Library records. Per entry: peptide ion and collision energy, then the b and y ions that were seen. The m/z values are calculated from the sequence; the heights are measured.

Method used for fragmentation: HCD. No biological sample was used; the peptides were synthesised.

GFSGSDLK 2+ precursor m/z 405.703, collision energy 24
-----
147.113   15 = y(1)
205.097   20 = b(2)
260.197   21 = y(2)
292.129   4 = b(3)
303.658   3 = y(6)++
375.224   3 = y(3)
377.193   4 = y(7)++
462.256   4 = y(4)
519.277   17 = y(5)
606.309   100 = y(6)
-----

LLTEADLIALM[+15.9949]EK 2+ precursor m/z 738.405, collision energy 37
-----
147.113   14 = y(1)
227.175   100 = b(2)
276.155   23 = y(2)
328.223   21 = b(3)
423.191   79 = y(3)
457.266   4 = b(4)
528.303   3 = b(5)
536.275   53 = y(4)
607.312   91 = y(5)
625.321   19 = y(11)++
643.330   15 = b(6)
720.396   37 = y(6)
756.414   3 = b(7)
833.480   16 = y(7)
948.507   16 = y(8)
1019.544   20 = y(9)
1148.587   6 = y(10)
1249.634   9 = y(11)
1362.719   1 = y(12)
-----

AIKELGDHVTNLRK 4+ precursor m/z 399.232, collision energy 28
-----
147.113   10 = y(1)
185.128   14 = b(2)
208.653   2 = y(3)++
221.637   1 = b(4)++
265.674   1 = y(4)++
289.843   17 = y(7)+++
303.214   7 = y(2)
313.223   2 = b(3)
316.198   8 = y(5)++
321.847   1 = b(9)+++
328.186   3 = y(8)+++
347.193   7 = y(9)+++
364.203   1 = b(7)++
365.732   16 = y(6)++
384.888   7 = y(10)+++
416.298   8 = y(3)
427.902   11 = y(11)+++
432.732   7 = b(8)++
434.262   30 = y(7)++
442.266   10 = b(4)
470.600   100 = y(12)+++
482.267   2 = b(9)++
483.272   6 = b(13)+++
491.775   7 = y(8)++
508.295   14 = y(13)+++
520.286   38 = y(9)++
530.341   13 = y(4)
532.790   2 = b(10)++
555.350   1 = b(5)
576.828   29 = y(10)++
589.812   1 = b(11)++
631.389   47 = y(5)
641.349   40 = y(11)++
705.397   7 = y(12)++
727.398   3 = b(7)
730.457   11 = y(6)
864.457   1 = b(8)
867.516   1 = y(7)
1039.564   1 = y(9)
-----

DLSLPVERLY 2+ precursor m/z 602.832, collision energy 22
-----
182.081   3 = y(1)
229.118   15 = b(2)
295.165   1 = y(2)
316.150   26 = b(3)
388.719   20 = y(6)++
429.234   12 = b(4)
445.261   7 = y(7)++
451.266   2 = y(3)
455.753   2 = b(8)++
488.777   4 = y(8)++
512.295   2 = b(9)++
526.287   1 = b(5)
545.319   1 = y(9)++
580.309   2 = y(4)
625.356   1 = b(6)
679.377   2 = y(5)
754.398   1 = b(7)
776.430   100 = y(6)
889.514   5 = y(7)
910.499   1 = b(8)
976.546   11 = y(8)
1023.583   2 = b(9)
-----

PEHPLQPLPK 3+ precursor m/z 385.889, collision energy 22
-----
147.113   9 = y(1)
182.584   3 = b(3)++
227.103   1 = b(2)
227.655   19 = y(4)++
231.111   1 = b(4)++
244.166   83 = y(2)
287.653   21 = b(5)++
291.684   1 = y(5)++
351.682   100 = b(6)++
357.250   7 = y(3)
364.162   48 = b(3)
396.753   61 = y(7)++
400.208   32 = b(7)++
454.302   94 = y(4)
456.751   11 = b(8)++
461.214   5 = b(4)
465.282   2 = y(8)++
529.803   8 = y(9)++
574.298   50 = b(5)
582.361   18 = y(5)
695.445   5 = y(6)
702.357   27 = b(6)
792.498   9 = y(7)
799.410   1 = b(7)
912.494   4 = b(8)
-----

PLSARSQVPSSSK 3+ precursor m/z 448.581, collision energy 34
-----
147.113   35 = y(1)
211.144   15 = b(2)
234.145   23 = y(2)
253.134   7 = y(5)++
321.177   15 = y(3)
370.706   7 = b(7)++
408.209   8 = y(4)
420.240   6 = b(8)++
505.262   48 = y(5)
567.299   100 = y(11)++
623.841   87 = y(12)++
740.405   10 = b(7)
819.421   5 = y(8)
839.473   7 = b(8)
-----

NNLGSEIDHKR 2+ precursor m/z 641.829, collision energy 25
-----
175.119   18 = y(1)
229.093   69 = b(2)
303.214   6 = y(2)
342.177   39 = b(3)
399.199   9 = b(4)
440.273   32 = y(3)
471.244   5 = y(8)++
486.231   2 = b(5)
527.786   30 = y(9)++
555.300   12 = y(4)
584.807   17 = y(10)++
615.273   4 = b(6)
668.384   14 = y(5)
728.357   3 = b(7)
797.426   12 = y(6)
843.384   12 = b(8)
884.458   18 = y(7)
941.480   100 = y(8)
980.443   4 = b(9)
1054.564   24 = y(9)
1108.538   12 = b(10)
-----

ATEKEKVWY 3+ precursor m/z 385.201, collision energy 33
-----
173.092   18 = b(2)
182.081   100 = y(1)
368.160   20 = y(2)
426.734   7 = y(6)++
430.230   4 = b(4)
491.256   3 = y(7)++
541.779   5 = y(8)++
559.272   14 = b(5)
595.324   11 = y(4)
724.366   11 = y(5)
786.436   4 = b(7)
852.461   16 = y(6)
-----

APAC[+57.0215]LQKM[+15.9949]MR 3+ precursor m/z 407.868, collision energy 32
-----
169.097   39 = b(2)
175.119   42 = y(1)
240.134   27 = b(3)
291.149   8 = y(4)++
306.159   23 = y(2)
400.165   2 = b(4)
411.720   30 = y(6)++
453.195   34 = y(3)
491.735   44 = y(7)++
527.254   100 = y(8)++
575.780   31 = y(9)++
581.290   35 = y(4)
709.348   31 = y(5)
822.432   34 = y(6)
982.463   9 = y(7)
1053.500   6 = y(8)
-----

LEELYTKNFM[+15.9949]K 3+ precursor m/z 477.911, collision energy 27
-----
147.113   7 = y(1)
243.134   40 = b(2)
294.148   4 = y(2)
342.181   1 = y(5)++
372.177   13 = b(3)
392.705   5 = y(6)++
441.217   3 = y(3)
474.236   21 = y(7)++
485.261   2 = b(4)
530.778   30 = y(8)++
555.260   11 = y(4)
595.300   77 = y(9)++
659.821   100 = y(10)++
683.354   11 = y(5)
749.372   1 = b(6)
784.402   20 = y(6)
947.466   22 = y(7)
1060.550   5 = y(8)
-----

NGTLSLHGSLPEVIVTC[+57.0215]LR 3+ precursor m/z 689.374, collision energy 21
-----
175.119   8 = y(1)
273.119   6 = b(3)
288.203   5 = y(2)
381.221   13 = y(6)++
430.755   5 = y(7)++
448.234   25 = y(3)
490.762   8 = b(10)++
543.802   100 = y(9)++
549.281   48 = y(4)
600.344   6 = y(10)++
603.809   41 = b(12)++
648.350   63 = y(5)
653.344   63 = b(13)++
709.886   37 = b(14)++
759.420   18 = b(15)++
761.434   50 = y(6)
809.944   10 = b(16)++
840.959   12 = y(15)++
860.502   12 = y(7)
897.501   20 = y(16)++
946.501   5 = b(18)++
948.025   7 = y(17)++
976.535   6 = y(18)++
980.516   52 = b(10)
989.545   6 = y(8)
1086.598   15 = y(9)
1206.611   12 = b(12)
1305.680   13 = b(13)
-----

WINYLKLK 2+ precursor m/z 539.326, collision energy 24
-----
147.113   8 = y(1)
260.197   5 = y(2)
300.171   29 = b(2)
388.292   5 = y(3)
389.745   2 = y(6)++
414.214   7 = b(3)
446.287   3 = y(7)++
466.274   1 = b(7)++
501.376   7 = y(4)
577.277   3 = b(4)
664.439   11 = y(5)
690.361   2 = b(5)
778.482   100 = y(6)
818.456   1 = b(6)
891.566   17 = y(7)
931.540   5 = b(7)
-----

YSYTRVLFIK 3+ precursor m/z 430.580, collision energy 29
-----
147.113   45 = y(1)
251.103   6 = b(2)
260.197   18 = y(2)
388.263   1 = y(6)++
407.265   7 = y(3)
438.787   15 = y(7)++
520.319   39 = y(8)++
563.835   100 = y(9)++
671.315   1 = b(5)
876.567   2 = y(7)
1030.536   2 = b(8)
-----

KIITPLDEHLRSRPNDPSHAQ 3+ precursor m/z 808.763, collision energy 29
-----
147.076   29 = y(1)
242.186   14 = b(2)
355.172   6 = y(3)
355.270   14 = b(3)
456.318   7 = b(4)
539.257   67 = y(5)
757.882   7 = y(13)++
822.404   27 = y(14)++
943.516   37 = b(16)++
984.985   45 = y(17)++
1035.509   46 = y(18)++
1092.051   100 = y(19)++
1148.593   34 = y(20)++
-----